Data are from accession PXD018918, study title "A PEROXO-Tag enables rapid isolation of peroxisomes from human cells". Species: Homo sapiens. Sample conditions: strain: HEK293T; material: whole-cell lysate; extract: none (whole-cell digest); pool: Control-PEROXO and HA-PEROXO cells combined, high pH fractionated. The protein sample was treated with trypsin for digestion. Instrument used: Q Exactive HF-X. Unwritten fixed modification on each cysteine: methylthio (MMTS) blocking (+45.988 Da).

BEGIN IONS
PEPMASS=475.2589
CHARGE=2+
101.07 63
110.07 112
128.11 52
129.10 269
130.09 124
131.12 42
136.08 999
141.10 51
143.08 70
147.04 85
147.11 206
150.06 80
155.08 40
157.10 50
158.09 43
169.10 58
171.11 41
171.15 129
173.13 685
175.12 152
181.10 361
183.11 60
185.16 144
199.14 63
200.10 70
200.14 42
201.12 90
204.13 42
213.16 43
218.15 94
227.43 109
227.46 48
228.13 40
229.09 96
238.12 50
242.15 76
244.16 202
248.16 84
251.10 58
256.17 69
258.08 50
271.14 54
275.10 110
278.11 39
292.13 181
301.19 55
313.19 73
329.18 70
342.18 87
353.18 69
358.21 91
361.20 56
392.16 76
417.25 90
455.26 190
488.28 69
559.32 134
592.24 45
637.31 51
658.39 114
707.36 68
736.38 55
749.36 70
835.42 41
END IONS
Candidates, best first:
1. YQVAAAQAK (confident)
Chemical formula: C42H68N12O13; Calculated mass: 948.5029 Da; Mass error: +0.4 ppm; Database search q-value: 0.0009; From protein: Coiled-coil and C2 domain-containing protein 1A (CC2D1A, Q6P1N0); Taxon: Homo sapiens; Residues whose order the peaks leave open: Y1-Q2, A6-Q7
Assigned peaks: y1 at 147.11, y2 at 218.15, y4 at 417.25, y5 at 488.28, y6 at 559.32, y7 at 658.39, b2 at 292.13, y1-18 at 129.10, y1-17 at 130.09, y2-18 at 200.14, y2-17 at 201.12, y3-17 at 329.18, b2-17 at 275.10, internal-VAA at 242.15, internal-AAQ at 271.14, internal-VAAA at 313.19, internal-AAAQ at 342.18, Imm-Q at 101.07, Imm-Y at 136.08